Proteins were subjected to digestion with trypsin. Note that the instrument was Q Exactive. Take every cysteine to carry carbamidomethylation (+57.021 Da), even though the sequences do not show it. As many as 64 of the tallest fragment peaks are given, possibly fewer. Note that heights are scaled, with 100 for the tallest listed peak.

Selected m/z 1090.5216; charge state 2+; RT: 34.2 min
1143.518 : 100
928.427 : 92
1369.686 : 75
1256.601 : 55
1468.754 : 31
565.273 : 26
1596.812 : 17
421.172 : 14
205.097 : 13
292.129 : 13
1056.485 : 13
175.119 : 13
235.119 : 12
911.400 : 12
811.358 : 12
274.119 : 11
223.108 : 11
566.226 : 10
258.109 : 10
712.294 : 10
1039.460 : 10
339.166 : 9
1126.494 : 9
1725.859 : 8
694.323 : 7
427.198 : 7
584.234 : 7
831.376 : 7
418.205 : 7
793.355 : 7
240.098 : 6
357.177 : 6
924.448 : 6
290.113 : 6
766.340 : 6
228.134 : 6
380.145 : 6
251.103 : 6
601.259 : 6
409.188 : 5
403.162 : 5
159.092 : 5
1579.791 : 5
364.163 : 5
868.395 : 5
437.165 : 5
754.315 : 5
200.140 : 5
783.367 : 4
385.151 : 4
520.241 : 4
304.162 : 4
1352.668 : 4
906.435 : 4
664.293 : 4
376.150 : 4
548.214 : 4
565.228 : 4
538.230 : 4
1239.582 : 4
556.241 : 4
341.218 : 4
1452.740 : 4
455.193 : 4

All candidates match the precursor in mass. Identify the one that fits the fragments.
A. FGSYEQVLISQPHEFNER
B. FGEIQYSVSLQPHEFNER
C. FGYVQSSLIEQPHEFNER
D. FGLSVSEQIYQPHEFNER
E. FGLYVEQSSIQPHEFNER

A: FGSYEQVLISQPHEFNER. Counting the matched b and y ions gives 20 for A, 11 for B, 9 for C, 9 for D and 11 for E.

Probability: 99%
Annotated peaks: {"175.12": "y1", "200.14": "internal-QV-CO", "205.10": "b2", "223.11": "internal-SY-CO", "228.13": "internal-QV", "235.12": "internal-PH", "240.10": "internal-EQ-H2O", "251.10": "internal-SY", "258.11": "internal-EQ", "274.12": "b3-H2O", "292.13": "b3", "304.16": "y2", "339.17": "internal-EQV-H2O", "341.22": "internal-QVL", "357.18": "internal-EQV", "364.16": "internal-PHE", "380.15": "internal-SYE", "403.16": "internal-YEQ-H2O", "418.21": "y3", "421.17": "internal-YEQ", "427.20": "a4", "437.17": "internal-GSYE", "455.19": "b4", "520.24": "internal-YEQV", "556.24": "a5", "565.27": "y4", "566.23": "b5-H2O", "584.23": "b5", "712.29": "b6", "754.32": "internal-PHEFNE", "783.37": "a7", "793.36": "b7-H2O", "811.36": "b7", "831.38": "y6", "906.44": "b8-H2O", "911.40": "y7-NH3", "924.45": "b8", "928.43": "y7", "1039.46": "y8-NH3", "1056.49": "y8", "1126.49": "y9-NH3", "1143.52": "y9", "1239.58": "y10-NH3", "1256.60": "y10", "1352.67": "y11-NH3", "1369.69": "y11", "1468.75": "y12", "1579.79": "y13-NH3", "1596.81": "y13", "1725.86": "y14"}